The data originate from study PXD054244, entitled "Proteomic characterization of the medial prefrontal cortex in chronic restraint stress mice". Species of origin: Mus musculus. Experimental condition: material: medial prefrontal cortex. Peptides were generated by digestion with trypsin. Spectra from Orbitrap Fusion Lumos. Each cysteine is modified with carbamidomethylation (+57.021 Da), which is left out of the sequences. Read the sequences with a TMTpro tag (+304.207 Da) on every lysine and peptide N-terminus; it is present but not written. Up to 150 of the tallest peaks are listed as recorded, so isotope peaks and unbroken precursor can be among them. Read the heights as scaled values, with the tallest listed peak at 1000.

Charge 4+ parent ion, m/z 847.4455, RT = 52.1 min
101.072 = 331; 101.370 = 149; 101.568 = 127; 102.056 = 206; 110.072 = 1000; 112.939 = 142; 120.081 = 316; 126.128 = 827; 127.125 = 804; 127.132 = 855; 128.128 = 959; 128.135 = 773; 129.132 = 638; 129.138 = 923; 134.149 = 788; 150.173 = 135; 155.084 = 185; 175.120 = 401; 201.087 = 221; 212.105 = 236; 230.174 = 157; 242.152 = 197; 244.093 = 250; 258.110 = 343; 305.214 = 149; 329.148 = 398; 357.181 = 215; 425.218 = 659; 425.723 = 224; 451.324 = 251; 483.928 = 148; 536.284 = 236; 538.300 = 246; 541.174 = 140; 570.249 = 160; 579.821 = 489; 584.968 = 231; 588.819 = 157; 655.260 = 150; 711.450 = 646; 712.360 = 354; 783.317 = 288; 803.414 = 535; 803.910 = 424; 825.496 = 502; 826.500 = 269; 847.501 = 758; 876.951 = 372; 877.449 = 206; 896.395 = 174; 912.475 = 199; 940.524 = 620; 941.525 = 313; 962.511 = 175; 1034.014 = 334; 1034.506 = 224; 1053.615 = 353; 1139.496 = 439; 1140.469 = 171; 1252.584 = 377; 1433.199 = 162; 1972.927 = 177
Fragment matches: Imm-E 102.056, Imm-H 110.072, Imm-F 120.081, tag reporter 126.128, tag reporter 127.125, tag reporter 127.132, tag reporter 128.128, tag reporter 128.135, tag reporter 129.132, tag reporter 129.138, tag reporter 134.149, PG internal 155.084, y1 175.120, AE internal 201.087, NP internal 212.105, EN internal 244.093, tag ion 305.214, b4²⁺ 425.218, b4²⁺+i 425.723, b6²⁺ 538.300, b7-H2O²⁺ 579.821, b11³⁺ 584.968, b7²⁺ 588.819, y6 711.450, b3 712.360, b10²⁺ 803.414, b10²⁺+i 803.910, y7 825.496, y7+i 826.500, b11²⁺ 876.951, b11²⁺+i 877.449, b12²⁺ 912.475, y8 940.524, y8+i 941.525, b5 962.511, b14²⁺ 1034.014, y9 1053.615
First choice: FMEHIITYHEFAENPGLIDNPNLVIR
Probability: 99%
Mods: only the fixed ones; Formula: C149[13C]7H237N37[15N]2O43S; Calculated monoisotopic mass: 3385.7454 Da; Precursor mass error: +2.2 ppm; Bond coverage: 14 of 25; Protein: Phosphatidate phosphatase LPIN2 (Lpin2, Q99PI5); Observed mass: 3385.753 Da; Order not fixed by the main ion series: F1-E3, Y8-E10, E13-N14, P15-L17, P21-I25